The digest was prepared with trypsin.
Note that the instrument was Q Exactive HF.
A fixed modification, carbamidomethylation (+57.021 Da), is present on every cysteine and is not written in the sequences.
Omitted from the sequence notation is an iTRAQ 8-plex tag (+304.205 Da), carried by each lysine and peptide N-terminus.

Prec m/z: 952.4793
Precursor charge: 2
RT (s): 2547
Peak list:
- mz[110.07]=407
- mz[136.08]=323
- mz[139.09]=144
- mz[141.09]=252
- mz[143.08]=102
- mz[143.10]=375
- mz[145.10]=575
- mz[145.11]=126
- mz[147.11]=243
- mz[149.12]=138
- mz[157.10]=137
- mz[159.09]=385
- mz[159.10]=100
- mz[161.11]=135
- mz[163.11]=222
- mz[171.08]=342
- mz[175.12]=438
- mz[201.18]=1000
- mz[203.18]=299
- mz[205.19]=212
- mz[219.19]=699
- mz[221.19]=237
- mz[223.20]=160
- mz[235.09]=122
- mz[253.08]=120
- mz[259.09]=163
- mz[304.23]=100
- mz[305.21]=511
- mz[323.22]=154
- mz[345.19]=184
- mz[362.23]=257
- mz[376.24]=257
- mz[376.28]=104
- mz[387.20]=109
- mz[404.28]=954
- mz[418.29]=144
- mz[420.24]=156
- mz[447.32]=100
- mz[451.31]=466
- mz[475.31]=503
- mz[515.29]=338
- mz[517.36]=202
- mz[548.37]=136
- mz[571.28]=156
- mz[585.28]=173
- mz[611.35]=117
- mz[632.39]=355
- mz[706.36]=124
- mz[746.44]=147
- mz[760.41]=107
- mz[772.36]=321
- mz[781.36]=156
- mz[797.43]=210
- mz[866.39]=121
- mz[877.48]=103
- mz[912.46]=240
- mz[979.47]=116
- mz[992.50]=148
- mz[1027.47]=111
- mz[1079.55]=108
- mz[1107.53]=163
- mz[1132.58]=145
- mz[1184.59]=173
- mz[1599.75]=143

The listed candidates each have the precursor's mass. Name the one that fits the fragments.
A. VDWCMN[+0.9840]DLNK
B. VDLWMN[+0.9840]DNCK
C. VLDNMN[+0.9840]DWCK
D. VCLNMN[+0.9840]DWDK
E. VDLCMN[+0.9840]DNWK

C; VLDNMN[+0.9840]DWCK.

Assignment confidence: almost certain, 99%
Marked peaks: imm W (159.09), a(1) (376.28), b(1) (404.28), y(1) (451.31), b(2) (517.36), y(2) (611.35), b(3) (632.39), b(4) (746.44), y(3) (797.43), b(5) (877.48), y(4) (912.46), b(6) (992.50), y(5) (1027.47), b(7) (1107.53)